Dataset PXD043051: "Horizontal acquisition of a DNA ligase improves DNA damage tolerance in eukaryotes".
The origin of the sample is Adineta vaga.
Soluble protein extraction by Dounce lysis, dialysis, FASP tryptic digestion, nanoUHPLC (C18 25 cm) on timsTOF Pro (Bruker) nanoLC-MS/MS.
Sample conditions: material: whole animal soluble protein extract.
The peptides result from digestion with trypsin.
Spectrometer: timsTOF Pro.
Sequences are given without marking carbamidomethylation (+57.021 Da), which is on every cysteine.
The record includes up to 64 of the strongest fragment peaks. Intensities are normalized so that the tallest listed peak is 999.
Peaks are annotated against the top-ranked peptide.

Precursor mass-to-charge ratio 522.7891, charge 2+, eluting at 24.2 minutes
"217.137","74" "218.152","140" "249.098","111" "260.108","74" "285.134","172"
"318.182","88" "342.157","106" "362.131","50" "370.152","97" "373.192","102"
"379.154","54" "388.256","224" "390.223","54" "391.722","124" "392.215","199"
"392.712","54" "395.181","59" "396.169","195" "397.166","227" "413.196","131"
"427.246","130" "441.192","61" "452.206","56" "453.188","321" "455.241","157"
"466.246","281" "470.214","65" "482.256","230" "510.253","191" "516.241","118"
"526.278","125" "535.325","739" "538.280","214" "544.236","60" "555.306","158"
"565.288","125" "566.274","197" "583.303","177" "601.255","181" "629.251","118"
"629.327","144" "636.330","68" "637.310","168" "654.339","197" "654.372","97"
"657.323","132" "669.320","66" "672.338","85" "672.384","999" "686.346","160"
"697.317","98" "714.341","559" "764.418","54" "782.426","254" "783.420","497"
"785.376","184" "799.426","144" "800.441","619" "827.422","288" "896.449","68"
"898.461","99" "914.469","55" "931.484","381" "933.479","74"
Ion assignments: 218.152 -> y(2) +AK | 388.256 -> y(4) +GI | 535.325 -> y(5) +F | 672.384 -> y(6) +H | 800.441 -> y(7) +Q | 931.484 -> y(8) +M | 466.246 -> y(8) 2+ | 373.192 -> b(3) +LMQ | 510.253 -> b(4) +H | 657.323 -> b(5) +F | 714.341 -> b(6) +G | 827.422 -> b(7) +I | 898.461 -> b(8) +A | 783.420 -> y(7)-NH3 | 392.215 -> y(7)-NH3 2+ | 697.317 -> b(6)-NH3 | 217.137 -> a(2) | 482.256 -> a(4) | 629.327 -> a(5) | 686.346 -> a(6) | 799.426 -> a(7) | 260.108 -> internal MQ | 285.134 -> internal HF | 318.182 -> internal FGI | 342.157 -> internal HFG | 397.166 -> internal MQH | 413.196 -> internal QHF | 455.241 -> internal HFGI | 470.214 -> internal QHFG | 544.236 -> internal MQHF
Peptide candidates: {"LMQHFGIAK": "99%"}
Mods: none
Formula: C48H77N13O11S
Theoretical neutral mass: 1043.5586 Da
Mass error: +4.8 ppm
Share of listed intensity explained: 64%
Bonds covered: 8 of 8
Measured neutral mass: 1043.564 Da
Order not shown by the fragments: none